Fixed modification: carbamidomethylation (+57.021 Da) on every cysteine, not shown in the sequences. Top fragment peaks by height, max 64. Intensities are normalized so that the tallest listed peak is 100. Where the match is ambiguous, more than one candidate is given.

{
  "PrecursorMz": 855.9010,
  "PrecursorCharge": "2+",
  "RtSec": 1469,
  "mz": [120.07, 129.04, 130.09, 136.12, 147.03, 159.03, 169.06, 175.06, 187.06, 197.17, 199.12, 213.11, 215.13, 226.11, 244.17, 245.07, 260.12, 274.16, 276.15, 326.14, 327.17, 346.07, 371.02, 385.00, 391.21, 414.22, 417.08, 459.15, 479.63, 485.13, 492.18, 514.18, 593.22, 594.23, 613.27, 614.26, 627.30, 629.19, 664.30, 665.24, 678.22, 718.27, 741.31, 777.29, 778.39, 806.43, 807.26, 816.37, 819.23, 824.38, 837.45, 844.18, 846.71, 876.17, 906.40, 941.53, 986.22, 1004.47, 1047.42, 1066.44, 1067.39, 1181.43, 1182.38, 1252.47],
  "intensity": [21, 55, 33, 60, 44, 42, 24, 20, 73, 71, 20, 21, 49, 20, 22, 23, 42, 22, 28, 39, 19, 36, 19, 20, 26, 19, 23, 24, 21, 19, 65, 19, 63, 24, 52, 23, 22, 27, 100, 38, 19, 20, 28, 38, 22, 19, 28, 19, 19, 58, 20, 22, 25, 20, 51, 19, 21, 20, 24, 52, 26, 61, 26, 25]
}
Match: LTEDADCEIATTMLK
Posterior probability: 0.99
Calculated monoisotopic mass: 1709.7852 Da
Explained intensity: 49%
Cleavages seen: 12 of 14
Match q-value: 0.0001
Order taken from the database: L1-T2, E3-D4
Peak annotations: 147.03 (y1); 260.12 (y2); 391.21 (y3); 492.18 (y4); 593.22 (y5); 664.30 (y6); 777.29 (y7); 906.40 (y8); 1066.44 (y9); 1181.43 (y10); 1252.47 (y11); 215.13 (b2); 459.15 (b4); 1047.42 (b9); 129.04 (y1-H2O); 326.14 (b3-H2O); 187.06 (a2); 627.30 (b6-H2O or y11++); 846.71 (parent-H2O++); 594.23 (y5 isotope); 665.24 (y6 isotope); 778.39 (y7 isotope); 1067.39 (y9 isotope); 1182.38 (y10 isotope)

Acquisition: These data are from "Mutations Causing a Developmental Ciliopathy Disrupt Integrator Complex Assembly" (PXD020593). Species listed for the study: Drosophila melanogaster and Homo sapiens. The sample: strain: S2. Protease for the digest: trypsin. Spectra were acquired on Orbitrap Fusion. Low-resolution MS/MS; allow 0.5 m/z on fragment masses.